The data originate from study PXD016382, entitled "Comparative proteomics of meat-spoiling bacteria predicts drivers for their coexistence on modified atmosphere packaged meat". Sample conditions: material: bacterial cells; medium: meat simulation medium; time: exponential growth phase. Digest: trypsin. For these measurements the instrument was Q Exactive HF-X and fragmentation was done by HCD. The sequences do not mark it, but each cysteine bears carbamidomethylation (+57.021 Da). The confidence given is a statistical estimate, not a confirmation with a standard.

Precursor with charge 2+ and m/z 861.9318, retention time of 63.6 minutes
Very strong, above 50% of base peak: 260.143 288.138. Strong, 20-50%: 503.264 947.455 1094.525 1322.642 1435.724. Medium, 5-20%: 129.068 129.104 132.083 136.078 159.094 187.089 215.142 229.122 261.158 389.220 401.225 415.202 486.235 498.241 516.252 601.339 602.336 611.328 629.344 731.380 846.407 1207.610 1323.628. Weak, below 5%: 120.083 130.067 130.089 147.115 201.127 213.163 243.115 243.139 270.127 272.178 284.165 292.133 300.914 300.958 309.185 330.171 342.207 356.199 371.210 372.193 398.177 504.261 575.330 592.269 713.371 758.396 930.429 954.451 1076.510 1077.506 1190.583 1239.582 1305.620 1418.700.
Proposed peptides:
1. TWLDLFTDEVNQNK (firm)
Elemental formula: C77H115N19O26; Calculated monoisotopic mass: 1721.8261 Da; Error: +13.3 ppm; Intensity explained: 81%; Source protein: phosphoenolpyruvate--glycerone phosphotransferase (dhaL, A0A2R8A430); Protein positions: 8-21; Organism: Carnobacterium divergens; Neutral mass: 1721.849 Da
Marked peaks: immonium F at 120.083; y1-H2O+ at 129.104; y1-NH3+ at 130.089; y1+ at 147.115; immonium W at 159.094; internal LD-CO at 201.127; internal LD at 229.122; a2+ at 260.143; y2+ at 261.158; b2-H2O+ at 270.127; b2+ at 288.138; internal LDL at 342.207; y3-H2O+ at 371.210; y3-NH3+ at 372.193; y3+ at 389.220; b3+ at 401.225; internal WLD at 415.202; y4-NH3+ at 486.235; b4-H2O+ at 498.241; y4+ at 503.264; b4+ at 516.252; a5+ at 601.339; y5+ at 602.336; b5-H2O+ at 611.328; b5+ at 629.344; y6-H2O+ at 713.371; y6+ at 731.380; b6-H2O+ at 758.396; y7+ at 846.407; y8-NH3+ at 930.429; y8+ at 947.455; y9-H2O+ at 1076.510; y9-NH3+ at 1077.506; y9+ at 1094.525; y10-NH3+ at 1190.583; y10+ at 1207.610; y11-NH3+ at 1305.620; y11+ at 1322.642; y12-NH3+ at 1418.700; y12+ at 1435.724